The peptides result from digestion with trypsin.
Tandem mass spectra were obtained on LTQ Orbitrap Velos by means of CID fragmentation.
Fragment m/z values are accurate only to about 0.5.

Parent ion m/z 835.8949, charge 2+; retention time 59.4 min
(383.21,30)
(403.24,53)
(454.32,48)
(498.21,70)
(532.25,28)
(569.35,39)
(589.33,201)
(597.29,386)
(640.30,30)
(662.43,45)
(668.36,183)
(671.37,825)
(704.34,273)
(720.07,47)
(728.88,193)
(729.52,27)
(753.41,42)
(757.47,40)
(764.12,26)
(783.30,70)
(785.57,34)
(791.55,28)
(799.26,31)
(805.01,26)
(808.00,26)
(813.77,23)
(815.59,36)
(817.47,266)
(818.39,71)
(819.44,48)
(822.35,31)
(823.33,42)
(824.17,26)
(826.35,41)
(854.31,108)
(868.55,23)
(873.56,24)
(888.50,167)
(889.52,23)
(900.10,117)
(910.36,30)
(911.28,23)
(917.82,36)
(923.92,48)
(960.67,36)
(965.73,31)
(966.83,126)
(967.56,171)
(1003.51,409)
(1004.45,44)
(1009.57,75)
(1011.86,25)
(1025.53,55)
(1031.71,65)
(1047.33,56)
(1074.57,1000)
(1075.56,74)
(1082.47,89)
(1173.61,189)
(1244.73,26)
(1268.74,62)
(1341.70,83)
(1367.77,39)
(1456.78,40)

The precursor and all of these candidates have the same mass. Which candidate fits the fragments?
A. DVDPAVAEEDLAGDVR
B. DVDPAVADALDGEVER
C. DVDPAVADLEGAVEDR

(B)
Matching the b and y ions to the spectrum gives 11 for A, 23 for B and 16 for C.

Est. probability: 0.99
Marked peaks: 1074.57 -> y10, 671.37 -> y13 2+, 1003.51 -> y9, 597.29 -> b6, 704.34 -> y6, 817.47 -> y7, 589.33 -> y5, 728.88 -> y14 2+, 1173.61 -> y11, 668.36 -> b7, 967.56 -> b10, 888.50 -> y8, 854.31 -> b9, 1082.47 -> b11, 1341.70 -> y13, 1075.56 -> y10 M+1, 818.39 -> y7 M+1, 783.30 -> b8, 498.21 -> b5, 1268.74 -> b13, 403.24 -> y3, 1004.45 -> y9 M+1, 1456.78 -> y14, 569.35 -> a6, 1367.77 -> b14, 640.30 -> a7, 532.25 -> y4, 1244.73 -> y12, 889.52 -> y8 M+1